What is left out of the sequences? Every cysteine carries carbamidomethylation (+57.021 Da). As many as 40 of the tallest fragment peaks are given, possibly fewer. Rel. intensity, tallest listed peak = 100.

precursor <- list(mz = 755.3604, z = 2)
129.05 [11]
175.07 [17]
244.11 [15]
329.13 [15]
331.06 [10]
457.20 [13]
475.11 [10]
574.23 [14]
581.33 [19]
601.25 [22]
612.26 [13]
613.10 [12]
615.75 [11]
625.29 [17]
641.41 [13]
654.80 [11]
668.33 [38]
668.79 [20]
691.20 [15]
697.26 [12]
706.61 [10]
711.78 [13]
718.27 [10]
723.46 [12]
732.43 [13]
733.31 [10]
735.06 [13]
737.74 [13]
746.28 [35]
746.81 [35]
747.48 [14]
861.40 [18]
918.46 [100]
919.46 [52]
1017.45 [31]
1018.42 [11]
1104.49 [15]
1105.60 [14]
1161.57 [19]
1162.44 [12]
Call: SSSSGSVGE[+14.0157]SSSKGPR 75%; else SSSSGSVGESSSK[+14.0157]GPR 5%
The fragments leave the site open.
Neutral mass: 1508.706 Da
Peak assignments, taking the likeliest candidate:
* 329.13 = y(3)
* 457.20 = y(4)
* 718.27 = y(7)
* 861.40 = y(8)
* 918.46 = y(9)
* 1017.45 = y(10)
* 1104.49 = y(11)
* 1161.57 = y(12)
* 581.33 = y(12) 2+
* 625.29 = y(13) 2+
* 711.78 = y(15) 2+
* 615.75 = y(13)-H2O 2+
* 244.11 = b(3)-H2O
* 331.06 = b(4)-H2O
* 475.11 = b(6)-H2O
* 574.23 = b(7)-H2O
* 175.07 = b(2) or y(1)
* 668.33 = y(14) 2+ or b(15) 2+
* 746.28 = precursor-H2O 2+
* 919.46 = y(9) iso1
* 1018.42 = y(10) iso1
* 1162.44 = y(12) iso1

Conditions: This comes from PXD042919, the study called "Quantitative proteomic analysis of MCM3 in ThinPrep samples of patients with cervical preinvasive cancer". This one is from Homo sapiens. The sample: material: cervical cytology cells (ThinPrep liquid-based sample); method: Orbitrap Fusion, DDA. Proteins were subjected to digestion with trypsin. Fragment masses are of low resolution, good to about 0.5 m/z.